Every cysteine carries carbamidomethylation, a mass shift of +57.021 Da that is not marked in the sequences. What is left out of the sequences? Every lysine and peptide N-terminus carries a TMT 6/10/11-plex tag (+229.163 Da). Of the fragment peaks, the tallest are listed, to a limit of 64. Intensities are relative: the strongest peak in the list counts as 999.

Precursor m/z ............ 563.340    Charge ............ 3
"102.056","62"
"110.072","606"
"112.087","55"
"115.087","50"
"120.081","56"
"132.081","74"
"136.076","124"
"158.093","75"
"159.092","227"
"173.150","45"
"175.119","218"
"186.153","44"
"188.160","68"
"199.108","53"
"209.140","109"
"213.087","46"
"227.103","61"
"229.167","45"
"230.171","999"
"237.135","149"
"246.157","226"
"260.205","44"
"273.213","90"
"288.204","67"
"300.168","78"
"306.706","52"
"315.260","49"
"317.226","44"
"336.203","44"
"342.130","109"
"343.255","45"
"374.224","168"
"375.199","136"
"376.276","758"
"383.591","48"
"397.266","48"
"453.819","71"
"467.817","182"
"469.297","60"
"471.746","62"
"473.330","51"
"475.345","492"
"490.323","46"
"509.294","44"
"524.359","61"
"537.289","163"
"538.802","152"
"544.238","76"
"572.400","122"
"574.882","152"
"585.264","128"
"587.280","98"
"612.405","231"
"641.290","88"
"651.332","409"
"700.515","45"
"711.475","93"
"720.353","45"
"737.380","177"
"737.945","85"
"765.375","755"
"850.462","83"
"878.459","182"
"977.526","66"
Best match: GSYNNIVVHVK
Confidence: 0.90
Chemical formula: C71[13C]8H128N18[15N]2O20
From protein: Laminin subunit alpha-2 (Lama2, Q60675)
Position in protein: 2161-2171
Protein's organism: Mus musculus
Neutral mass: 1686.998 Da
Order not fixed by the main ion series: G1-S2
Ions assigned: immonium H (110.07) | immonium Y (136.08) | VH-CO internal (209.14) | intact tag (230.17) | VH internal (237.14) | y3^2 (306.71) | VVH internal (336.20) | b2 (374.22) | y1 (376.28) | y2 (475.35) | a3 (509.29) | b3 (537.29) | y3 (612.41) | b4 (651.33) | y4 (711.48) | a5 (737.38) | b5 (765.38) | a6 (850.46) | b6 (878.46) | b7 (977.53)

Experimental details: Sample organism: Mus musculus. Recorded for this sample: material: skeletal muscle. The peptides result from digestion with trypsin. The mass spectrometer was Q Exactive HF.